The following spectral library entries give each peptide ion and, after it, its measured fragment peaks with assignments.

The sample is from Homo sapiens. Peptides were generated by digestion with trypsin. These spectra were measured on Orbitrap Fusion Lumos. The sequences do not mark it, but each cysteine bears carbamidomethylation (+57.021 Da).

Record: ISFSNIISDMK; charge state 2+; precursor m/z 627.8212
115.164 = 0.07
120.071 = 0.08
120.080 = 1.00 Imm-F
129.102 = 0.15 y(1)-18
131.238 = 0.07
136.075 = 0.13
147.112 = 0.17 y(1)
147.842 = 0.06
157.096 = 0.08
169.133 = 0.07
173.128 = 0.49 a(2)
175.119 = 0.14
183.149 = 0.11
201.122 = 0.38 b(2)
202.084 = 0.07
207.112 = 0.30 int SF-28
211.142 = 0.08
228.134 = 0.09 int NI
233.164 = 0.08
235.107 = 0.19 int SF
278.153 = 0.33 y(2)
288.202 = 0.25
310.020 = 0.08
315.166 = 0.10 int SNI
330.181 = 0.15 b(3)-18
349.149 = 0.11 int FSN
384.405 = 0.08
393.176 = 0.12 y(3)
432.254 = 0.18
434.237 = 0.09
462.226 = 0.09
480.212 = 0.54 y(4)
481.225 = 0.09
514.220 = 0.08
545.346 = 0.12
549.260 = 0.10 b(5)
571.322 = 0.13
593.296 = 0.51 y(5)
706.376 = 0.25 y(6)
717.418 = 0.10
718.435 = 0.14
820.423 = 0.37 y(7)
907.454 = 0.72 y(8)
1009.545 = 0.11
1054.522 = 0.66 y(9)
1141.555 = 0.90 y(10)
ID confidence: 99%

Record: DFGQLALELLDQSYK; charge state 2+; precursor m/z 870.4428
162.504 = 0.13
164.706 = 0.15
167.347 = 0.13
186.086 = 0.18
217.137 = 0.42
230.113 = 0.14
233.165 = 0.41
235.107 = 0.84 a(2)
245.132 = 0.32
261.159 = 0.36
263.101 = 0.43 b(2)
310.174 = 0.14 y(2)
337.147 = 0.18
342.149 = 0.23
343.242 = 0.14
344.198 = 0.25
373.238 = 0.16
413.184 = 0.28
467.269 = 0.18
640.296 = 0.23 y(5)
753.382 = 0.33 y(6)
866.462 = 0.22 y(7)
986.543 = 1.00
995.507 = 0.26 y(8)
1108.590 = 0.35 y(9)
1133.610 = 0.39
1159.683 = 0.16
1179.620 = 0.37 y(10)
1180.638 = 0.27
1204.633 = 0.36
1292.703 = 0.38 y(11)
1367.701 = 0.26
ID confidence: 99%

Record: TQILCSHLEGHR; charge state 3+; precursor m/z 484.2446
129.065 = 0.04
130.064 = 0.05
131.117 = 0.07
133.043 = 0.09 Imm-C(cam)
133.629 = 0.04
136.075 = 0.08
144.734 = 0.04
147.112 = 0.07
159.091 = 0.09
175.118 = 0.26 y(1)
178.189 = 0.10
183.113 = 0.09
195.076 = 0.29
199.180 = 0.24 int IL-28
201.123 = 0.07
202.118 = 0.07 a(2)
212.103 = 0.14 b(2)-18
227.175 = 0.09 int IL
230.113 = 0.76 b(2)
232.301 = 0.05
238.804 = 0.06
242.152 = 0.08 int QI
301.124 = 0.05
343.199 = 0.09 b(3)
369.200 = 0.29 y(3)
370.210 = 0.08
374.697 = 0.18 y(6)^2
385.134 = 0.06
418.213 = 0.12 y(7)^2
440.266 = 0.07
444.560 = 0.13
444.901 = 0.10
452.213 = 0.09
458.217 = 0.08
458.555 = 0.13
489.717 = 0.09 y(8)-17^2
498.231 = 1.00 y(8)^2
554.770 = 0.62 y(9)^2
564.301 = 0.08
583.301 = 0.09
611.317 = 0.89
666.828 = 0.31 y(11)-17^2
740.394 = 0.14
748.388 = 0.25 y(6)
835.416 = 0.47 y(7)
855.416 = 0.24
995.448 = 0.44 y(8)
ID confidence: 99%